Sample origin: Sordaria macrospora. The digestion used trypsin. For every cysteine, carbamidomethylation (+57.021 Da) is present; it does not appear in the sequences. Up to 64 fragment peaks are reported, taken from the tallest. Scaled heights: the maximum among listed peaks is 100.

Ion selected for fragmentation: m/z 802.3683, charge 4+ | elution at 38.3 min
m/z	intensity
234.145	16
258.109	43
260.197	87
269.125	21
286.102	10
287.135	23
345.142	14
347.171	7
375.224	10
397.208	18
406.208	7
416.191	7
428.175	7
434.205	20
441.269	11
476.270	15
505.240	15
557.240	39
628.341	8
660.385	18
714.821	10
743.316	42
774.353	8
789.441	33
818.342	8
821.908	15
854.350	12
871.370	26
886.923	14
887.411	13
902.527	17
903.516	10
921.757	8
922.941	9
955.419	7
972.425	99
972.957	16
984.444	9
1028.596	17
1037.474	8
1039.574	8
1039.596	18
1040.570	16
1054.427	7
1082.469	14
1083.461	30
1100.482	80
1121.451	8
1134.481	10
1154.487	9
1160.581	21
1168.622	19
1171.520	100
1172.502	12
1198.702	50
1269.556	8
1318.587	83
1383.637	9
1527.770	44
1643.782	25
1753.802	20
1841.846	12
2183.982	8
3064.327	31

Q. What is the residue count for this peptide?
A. Its length is 30 residues.

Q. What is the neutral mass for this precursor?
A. The calculation (m/z − 1.00728) × 4 returns 3205.444 Da.

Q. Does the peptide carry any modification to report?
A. No, nothing to report.

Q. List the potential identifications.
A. AADSTTDSEKQETAEDGSSQEHIEALTDLK (confidence 99%)

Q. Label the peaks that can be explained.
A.
b3 258.109
y2 260.197
b4 345.142
y3 375.224
b5-18 428.175
y4 476.270
y6 660.385
y7 789.441
y15^2 821.908
y24^3 887.411
y8 902.527
y9 1039.574
b11 1134.481
y10 1168.622
y14 1527.770
y16-18 1753.802
y20-17 2183.982
y28 3064.327
Likely also present: ASQFAQTQWCYSK, charge 2, m/z 802.86; its peaks: y2 234.145, b3 287.135, y3 397.208, b4 434.205, b5 505.240, y4 557.240, y5 743.316, y7 972.425, y8 1100.482, y9 1171.520, y10 1318.587